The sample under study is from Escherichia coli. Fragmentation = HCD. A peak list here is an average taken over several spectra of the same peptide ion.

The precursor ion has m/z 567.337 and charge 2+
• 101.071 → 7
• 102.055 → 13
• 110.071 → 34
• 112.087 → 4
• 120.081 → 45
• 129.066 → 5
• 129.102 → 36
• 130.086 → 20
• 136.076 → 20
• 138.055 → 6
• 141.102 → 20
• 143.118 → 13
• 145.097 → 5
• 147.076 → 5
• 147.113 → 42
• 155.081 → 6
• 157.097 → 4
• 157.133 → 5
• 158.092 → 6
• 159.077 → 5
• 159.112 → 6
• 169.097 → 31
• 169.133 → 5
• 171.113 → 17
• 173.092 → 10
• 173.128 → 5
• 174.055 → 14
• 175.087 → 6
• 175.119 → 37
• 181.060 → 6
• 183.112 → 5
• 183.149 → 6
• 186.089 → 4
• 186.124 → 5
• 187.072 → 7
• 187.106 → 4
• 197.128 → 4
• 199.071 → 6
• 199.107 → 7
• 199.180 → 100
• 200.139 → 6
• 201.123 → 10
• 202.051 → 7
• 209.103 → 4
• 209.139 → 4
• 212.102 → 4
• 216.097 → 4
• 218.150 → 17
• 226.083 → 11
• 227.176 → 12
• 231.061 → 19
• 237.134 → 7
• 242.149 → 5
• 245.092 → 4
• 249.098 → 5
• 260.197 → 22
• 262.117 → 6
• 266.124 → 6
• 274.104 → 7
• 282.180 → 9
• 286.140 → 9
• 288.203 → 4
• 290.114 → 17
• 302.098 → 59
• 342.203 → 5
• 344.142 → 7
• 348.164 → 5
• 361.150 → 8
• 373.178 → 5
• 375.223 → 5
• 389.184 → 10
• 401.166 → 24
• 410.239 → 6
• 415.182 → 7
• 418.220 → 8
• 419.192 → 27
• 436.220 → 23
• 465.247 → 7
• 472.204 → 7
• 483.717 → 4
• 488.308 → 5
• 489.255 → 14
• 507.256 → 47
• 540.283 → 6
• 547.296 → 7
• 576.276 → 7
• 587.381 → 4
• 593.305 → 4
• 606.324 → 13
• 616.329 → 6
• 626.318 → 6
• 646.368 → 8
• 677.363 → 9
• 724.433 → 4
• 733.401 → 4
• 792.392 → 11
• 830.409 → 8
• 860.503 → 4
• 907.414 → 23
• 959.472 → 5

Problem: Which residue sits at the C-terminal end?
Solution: K (lysine).

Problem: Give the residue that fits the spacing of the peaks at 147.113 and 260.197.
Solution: The separation is 113.084, consistent with leucine or isoleucine (L/I) at residue mass 113.084.

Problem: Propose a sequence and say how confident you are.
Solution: PAIQHVLDLK
Assignment confidence: very high, 99%

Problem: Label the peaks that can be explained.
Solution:
147.113,y1 +K
260.197,y2 +L
375.223,y3 +D
488.308,y4 +L
587.381,y5 +V
724.433,y6 +H
169.097,b2 +PA
282.180,b3 +I
410.239,b4 +Q
547.296,b5 +H
646.368,b6 +V
129.102,y1-18
130.086,y1-17
141.102,a2
101.071,imm(Q)
110.071,imm(H)

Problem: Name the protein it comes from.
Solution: Replication restart protein PriA (priA, P17888), residues 386 to 395.

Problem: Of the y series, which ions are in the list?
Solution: y1, y2, y3, y4, y5 and y6.